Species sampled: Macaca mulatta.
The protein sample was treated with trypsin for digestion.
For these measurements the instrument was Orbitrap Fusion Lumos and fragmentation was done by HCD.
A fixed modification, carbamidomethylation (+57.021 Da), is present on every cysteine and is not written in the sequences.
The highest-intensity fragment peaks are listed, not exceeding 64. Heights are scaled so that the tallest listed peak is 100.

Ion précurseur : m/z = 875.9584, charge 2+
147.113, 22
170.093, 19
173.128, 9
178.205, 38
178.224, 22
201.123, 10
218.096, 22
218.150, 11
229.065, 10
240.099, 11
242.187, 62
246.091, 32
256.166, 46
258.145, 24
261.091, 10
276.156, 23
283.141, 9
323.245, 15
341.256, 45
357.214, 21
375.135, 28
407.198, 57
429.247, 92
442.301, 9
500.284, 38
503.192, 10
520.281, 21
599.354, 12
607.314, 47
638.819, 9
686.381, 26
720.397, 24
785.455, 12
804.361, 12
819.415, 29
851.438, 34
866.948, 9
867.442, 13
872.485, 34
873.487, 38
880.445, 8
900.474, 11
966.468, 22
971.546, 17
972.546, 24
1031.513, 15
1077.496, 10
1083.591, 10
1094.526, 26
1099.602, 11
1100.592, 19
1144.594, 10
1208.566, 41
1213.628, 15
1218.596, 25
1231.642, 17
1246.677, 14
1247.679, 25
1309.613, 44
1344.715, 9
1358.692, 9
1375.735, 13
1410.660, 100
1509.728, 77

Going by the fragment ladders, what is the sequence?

From precursor m/z 875.9584 and charge 2+, the neutral mass comes to 1749.902 Da.

The y series is read from the C-terminus and starts from water plus a proton (19.018):
y1 147.113: +128.095 = K
y2 276.156: +129.043 = E
y3 407.198: +131.042 = M
y4 520.281: +113.083 = L/I
y5 607.314: +87.033 = S
y6 720.397: +113.083 = L/I
y7 851.438: +131.041 = M
y8 966.468: +115.030 = D
y9 1094.526: +128.058 = Q
y10 1208.566: +114.040 = N
y11 1309.613: +101.047 = T
y12 1410.660: +101.047 = T
y13 1509.728: +99.068 = V
Going from the last y ion to the whole peptide (MH+): 241.18 = a gap consistent with K + L/I

b fragments, read from the N-terminus, starting with one proton (1.007):
b2 242.187: +241.180 = a gap consistent with K + L/I
b3 341.256: +99.069 = V
b4 442.301: +101.045 = T
b 785.455: +343.154 = a gap, left open
b 900.474: +115.019 = D
b 1031.513: +131.039 = M
b 1144.594: +113.081 = L/I
b 1231.642: +87.048 = S
b 1344.715: +113.073 = L/I
Remaining mass between the last b ion and MH+ - H2O: 388.18 = a gap, left open

Result: [241.180]VTTNQDMLSLMEK, incomplete where a mass is shown. Leu and Ile weigh the same, so both are written L.

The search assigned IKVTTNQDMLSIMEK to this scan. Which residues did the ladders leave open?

241.180: IK, 241.179 by calculation
Total: 1749.900 Da calculated, 1749.902 Da from the precursor.

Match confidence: secure, 99%
Peaks accounted for: 147.11 y1; 173.13 internal VT-CO; 201.12 internal VT; 242.19 b2; 258.15 y2-H2O; 261.09 internal ME; 276.16 y2; 323.25 b3-H2O; 341.26 b3; 407.20 y3; 442.30 b4; 520.28 y4; 607.31 y5; 720.40 y6; 785.46 b7; 819.42 y14^2; 851.44 y7; 866.95 p-H2O^2; 867.44 p-NH3^2; 900.47 b8; 966.47 y8; 1031.51 b9; 1077.50 y9-NH3; 1094.53 y9; 1144.59 b10; 1208.57 y10; 1213.63 b11-H2O; 1231.64 b11; 1309.61 y11; 1344.72 b12; 1410.66 y12; 1509.73 y13
Likely interfering peptide: NMEQFQVSVSVAPNAK (2+, m/z 874.94): 218.15 y2; 246.09 b2; 375.14 b3; 429.25 y4; 500.28 y5; 503.19 b4; 599.35 y6; 686.38 y7; 872.49 y9; 1246.68 y12